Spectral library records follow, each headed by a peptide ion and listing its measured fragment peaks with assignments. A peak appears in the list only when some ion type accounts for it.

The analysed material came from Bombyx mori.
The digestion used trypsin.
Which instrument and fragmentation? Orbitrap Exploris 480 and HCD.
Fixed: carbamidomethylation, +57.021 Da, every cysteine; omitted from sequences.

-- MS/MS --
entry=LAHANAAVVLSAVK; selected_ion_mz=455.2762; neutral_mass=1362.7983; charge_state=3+
147.114	71 y1
157.135	15 a2
246.183	25 y2
322.190	19 b3
393.228	13 b4
404.254	35 y4
472.271	100 b10-17(2+)
507.274	17 b5
517.342	36 y5
578.310	49 b6
616.412	33 y6
649.343	45 b7
715.472	20 y7
748.414	18 b8
Estimated probability: 99%